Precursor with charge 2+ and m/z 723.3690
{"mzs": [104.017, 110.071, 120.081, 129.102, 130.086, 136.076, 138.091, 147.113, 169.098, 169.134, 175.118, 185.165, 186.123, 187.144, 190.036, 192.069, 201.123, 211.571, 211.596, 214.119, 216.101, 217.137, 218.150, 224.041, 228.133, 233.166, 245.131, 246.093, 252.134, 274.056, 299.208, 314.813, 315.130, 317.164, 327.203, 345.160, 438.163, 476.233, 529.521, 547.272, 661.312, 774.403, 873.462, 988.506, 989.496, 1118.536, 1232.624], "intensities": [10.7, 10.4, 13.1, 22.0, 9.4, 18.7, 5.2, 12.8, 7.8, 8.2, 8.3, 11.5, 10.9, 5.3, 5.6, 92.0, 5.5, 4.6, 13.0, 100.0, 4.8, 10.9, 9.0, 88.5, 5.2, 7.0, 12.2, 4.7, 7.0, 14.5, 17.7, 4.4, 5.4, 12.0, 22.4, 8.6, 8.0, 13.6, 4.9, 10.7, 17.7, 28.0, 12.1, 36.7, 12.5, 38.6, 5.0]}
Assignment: GGVIMDVINAEQ[Deamidated]AK
Match probability: 0.95
Modifications: deamidation on Q12
Chemical formula: C61H104N16O22S
Theoretical neutral mass: 1444.7232 Da
Error: +0.2 ppm
Share of listed intensity explained: 43%
Protein match: Pyridoxal 5'-phosphate synthase subunit PdxS (pdxS, P37527)
Location: 19-32
Protein's organism: Bacillus subtilis
Order not shown by the fragments: G1-V3, E11-Q12
What each peak is:
mz,ion
214.12,b3+
988.51,y9+
774.40,y7+
327.20,b4+
129.10,y1-H2O+
299.21,a4+
661.31,y6+
476.23,y4+
147.11,y1+
873.46,y8+
186.12,a3+
547.27,y5+
130.09,y1-NH3+
218.15,y2+
201.12,y2-NH3+
315.13,internal-NAE
1232.62,y11+

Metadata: Material from Bacillus subtilis subsp. subtilis str. 168 was analysed. Recorded for this sample: strain: 168. Digestion of the proteins employed trypsin. Instrument of acquisition: Q Exactive.